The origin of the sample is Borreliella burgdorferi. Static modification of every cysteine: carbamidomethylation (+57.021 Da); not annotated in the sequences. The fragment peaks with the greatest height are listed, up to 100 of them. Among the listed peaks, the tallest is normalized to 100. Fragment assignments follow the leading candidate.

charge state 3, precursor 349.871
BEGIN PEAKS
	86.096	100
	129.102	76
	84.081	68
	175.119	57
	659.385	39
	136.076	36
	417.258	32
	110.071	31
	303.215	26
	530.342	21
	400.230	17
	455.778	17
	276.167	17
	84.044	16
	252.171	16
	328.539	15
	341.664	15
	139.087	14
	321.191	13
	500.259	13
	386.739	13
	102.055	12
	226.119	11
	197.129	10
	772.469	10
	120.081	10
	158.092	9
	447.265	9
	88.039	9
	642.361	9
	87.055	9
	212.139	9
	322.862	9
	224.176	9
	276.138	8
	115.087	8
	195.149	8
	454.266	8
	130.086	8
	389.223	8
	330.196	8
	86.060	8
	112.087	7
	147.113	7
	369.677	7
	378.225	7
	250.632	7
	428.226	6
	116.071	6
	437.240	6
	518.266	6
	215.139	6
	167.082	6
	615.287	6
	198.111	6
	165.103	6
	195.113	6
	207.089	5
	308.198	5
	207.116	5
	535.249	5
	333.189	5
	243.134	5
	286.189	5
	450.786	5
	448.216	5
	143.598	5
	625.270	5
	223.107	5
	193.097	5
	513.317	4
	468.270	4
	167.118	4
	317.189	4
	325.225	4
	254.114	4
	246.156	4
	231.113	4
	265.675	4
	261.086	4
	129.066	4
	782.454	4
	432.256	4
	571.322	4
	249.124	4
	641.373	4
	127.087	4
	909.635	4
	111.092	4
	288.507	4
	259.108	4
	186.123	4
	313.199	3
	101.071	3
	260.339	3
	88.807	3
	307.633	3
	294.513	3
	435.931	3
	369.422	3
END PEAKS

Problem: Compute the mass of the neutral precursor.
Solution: By the relation M = (m/z − 1.00728) × 3, M is 1046.591 Da.

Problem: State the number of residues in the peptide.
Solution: 8 amino acid residues.

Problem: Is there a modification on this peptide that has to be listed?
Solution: Yes. Present: oxidation on M1.

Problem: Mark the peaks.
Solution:
84.044 → imm. E-H2O
84.081 → imm. K-NH3
86.096 → imm. L/I
87.055 → imm. N
102.055 → imm. E
112.087 → imm. R-NH3
143.598 → y2-NH3 2+
158.092 → y1-NH3
175.119 → y1
195.113 → b3 2+
212.139 → b2-CH4SO
215.139 → int(IE-CO)
243.134 → int(IE)
250.632 → b4-H2O 2+
265.675 → y4 2+
276.138 → b2
286.189 → y2-NH3
303.215 → y2
321.191 → y5-H2O 2+
325.225 → b3-CH4SO
328.539 → precursor-CH4SO 3+
330.196 → y5 2+
378.225 → y6-NH3 2+
386.739 → y6 2+
389.223 → b3
400.230 → y3-NH3
417.258 → y3
450.786 → y7 2+
454.266 → b4-CH4SO
500.259 → b4-H2O
513.317 → y4-NH3
518.266 → b4
530.342 → y4
641.373 → y5-H2O
642.361 → y5-NH3
659.385 → y5
772.469 → y6

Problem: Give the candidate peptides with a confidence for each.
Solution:
1) M(ox)KIELNKR: 0.99

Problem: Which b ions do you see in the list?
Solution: b2, b3 and b4.

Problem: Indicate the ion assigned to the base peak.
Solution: Identity of m/z 86.096: imm. L/I - the immonium ion of leucine or isoleucine.

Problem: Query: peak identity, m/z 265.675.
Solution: For m/z 265.675, the assignment is y4 2+: the last 4 residues (LNKR), charge 2+.